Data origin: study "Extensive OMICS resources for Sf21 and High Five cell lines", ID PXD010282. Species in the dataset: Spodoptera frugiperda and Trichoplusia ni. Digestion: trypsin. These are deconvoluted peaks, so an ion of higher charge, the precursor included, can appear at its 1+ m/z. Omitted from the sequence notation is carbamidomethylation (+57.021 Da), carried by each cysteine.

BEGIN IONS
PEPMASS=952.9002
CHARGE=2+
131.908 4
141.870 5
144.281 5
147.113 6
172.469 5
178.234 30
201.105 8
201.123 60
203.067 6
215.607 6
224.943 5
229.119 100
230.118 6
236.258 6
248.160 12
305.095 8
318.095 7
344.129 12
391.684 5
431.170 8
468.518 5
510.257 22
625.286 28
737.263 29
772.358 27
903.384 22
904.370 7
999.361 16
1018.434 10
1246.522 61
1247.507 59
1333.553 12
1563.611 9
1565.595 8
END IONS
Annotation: b2 (229.119), y10 (1246.522), a2 (201.123), internal-PMDMFD (737.263), y5 (625.286), y6 (772.358), y7 (903.384), y4 (510.257), y11 (1333.553), y2 (248.160), internal-PMD (344.129), y8 (1018.434), y13 (1563.611), internal-DDS (318.095), y1 (147.113), internal-DS (203.067)
Match: VELDDSPMDMFDFDTK
How sure: 99%
Modified residues: none
Elemental formula: C82H121N17O31S2
Precursor error: +0.1 ppm
Bond coverage: 11 of 15
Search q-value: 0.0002
Protein: Uncharacterized protein LOC113497888 (LOC113497888, A0A7E5VYP0)
Location: 419-434
Taxon: Trichoplusia ni
Precursor neutral mass: 1903.786 Da
Residues whose order the peaks leave open: V1-E2, P7-M8, F13-D14